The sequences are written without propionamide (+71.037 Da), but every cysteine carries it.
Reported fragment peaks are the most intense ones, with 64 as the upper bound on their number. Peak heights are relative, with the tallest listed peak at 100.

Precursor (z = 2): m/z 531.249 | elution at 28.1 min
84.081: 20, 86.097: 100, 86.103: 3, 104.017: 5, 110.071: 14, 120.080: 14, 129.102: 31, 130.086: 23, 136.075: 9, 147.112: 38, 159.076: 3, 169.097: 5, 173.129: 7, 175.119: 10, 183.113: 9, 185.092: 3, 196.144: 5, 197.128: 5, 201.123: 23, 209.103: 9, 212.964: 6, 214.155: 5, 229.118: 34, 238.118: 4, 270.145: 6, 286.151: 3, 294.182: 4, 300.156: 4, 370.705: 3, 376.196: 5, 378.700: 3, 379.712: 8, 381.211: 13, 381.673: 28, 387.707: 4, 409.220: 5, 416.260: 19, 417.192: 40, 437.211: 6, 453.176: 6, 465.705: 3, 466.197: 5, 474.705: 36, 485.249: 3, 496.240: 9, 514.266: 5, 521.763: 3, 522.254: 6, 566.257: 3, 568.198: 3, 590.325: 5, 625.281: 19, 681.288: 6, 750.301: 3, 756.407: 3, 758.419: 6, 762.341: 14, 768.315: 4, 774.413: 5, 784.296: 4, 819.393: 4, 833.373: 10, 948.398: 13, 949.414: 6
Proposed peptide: IDAHEDSFK
ID confidence: 99%
Molecular formula: C46H68N12O17
Calculated mass: 1060.4825 Da
Backbone bonds with an ion: 8 of 8
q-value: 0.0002
Organism: Bos taurus
Neutral mass: 1060.483 Da
Termini: one end was not made by the enzyme
Order not fixed by the main ion series: none
Fragment ions:
86.097,L/I immonium
417.192,y7++
147.112,y1
474.705,y8++
229.118,b2
129.102,y1-H2O
381.673,y6++
201.123,a2
130.086,y1-NH3
84.081,K-NH3 immonium
625.281,y5
110.071,H immonium
120.080,F immonium
762.341,y6
381.211,y3
948.398,y8
833.373,y7
209.103,internal AH
496.240,y4
437.211,b4
681.288,b6
409.220,a4
466.197,y8-NH3++
300.156,b3
294.182,y2
768.315,b7
750.301,b7-H2O
566.257,b5
465.705,y8-H2O++

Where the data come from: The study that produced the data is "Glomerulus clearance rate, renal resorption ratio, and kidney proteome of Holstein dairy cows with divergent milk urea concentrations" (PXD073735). Species: Bos taurus. Recorded for this sample: strain: German Holstein; material: kidney cortex and medulla; medium: total mixed ration, 15% crude protein. enzyme=trypsin. Recorded on Q Exactive HF.